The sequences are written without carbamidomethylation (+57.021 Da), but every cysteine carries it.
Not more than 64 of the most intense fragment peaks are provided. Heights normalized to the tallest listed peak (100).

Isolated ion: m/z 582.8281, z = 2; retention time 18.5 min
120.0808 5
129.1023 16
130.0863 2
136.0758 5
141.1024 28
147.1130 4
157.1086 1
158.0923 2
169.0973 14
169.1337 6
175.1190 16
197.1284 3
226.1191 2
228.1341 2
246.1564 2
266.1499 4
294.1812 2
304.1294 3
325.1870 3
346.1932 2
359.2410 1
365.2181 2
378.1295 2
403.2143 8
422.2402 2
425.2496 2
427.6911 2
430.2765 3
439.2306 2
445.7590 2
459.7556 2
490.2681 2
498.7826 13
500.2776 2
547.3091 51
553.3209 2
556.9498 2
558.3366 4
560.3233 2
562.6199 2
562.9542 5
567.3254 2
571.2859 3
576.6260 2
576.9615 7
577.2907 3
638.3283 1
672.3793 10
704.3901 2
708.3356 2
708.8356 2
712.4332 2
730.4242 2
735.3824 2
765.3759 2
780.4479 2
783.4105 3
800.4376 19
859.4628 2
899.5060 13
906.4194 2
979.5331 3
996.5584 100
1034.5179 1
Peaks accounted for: y1 +R 175.1190, y2 +A 246.1564, y3 +L 359.2410, y4 +A 430.2765, y5 +Q 558.3366, y6 +N 672.3793, y7 +Q 800.4376, y8 +V 899.5060, y9 +P 996.5584, y9++ 498.7826, y10++ +P 547.3091, b2 +AP 169.0973, b3 +P 266.1499, b4 +V 365.2181, b7 +QNQ 735.3824, y1-H2O 157.1086, y1-NH3 158.0923, y7-NH3 783.4105, y9-NH3 979.5331, y9-NH3++ 490.2681, a2 141.1024, int(PV-CO) 169.1337, int(PV) 197.1284, int(VQ) 228.1341, int(PPV) 294.1812, int(PVQ) 325.1870, int(PPVQ) 422.2402, int(PVQN) 439.2306, int(PVQNQA) 638.3283
Candidates, best first: {"APPVQNQALAR": "firm, 99%"}
Precursor mass error: +0.5 ppm
Bond coverage: 10 of 10
Species: Homo sapiens
Precursor neutral mass: 1163.642 Da
Order not fixed by the main ion series: none

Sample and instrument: Biological source: Homo sapiens. Experimental condition: clinical group: histologically normal; time: adult; material: natural killer cells; extract: basic reversed-phase peptide fractionation; method: basic reversed-phase fractionation, LTQ Orbitrap Elite; fraction: 24. How were the ions fragmented? By HCD.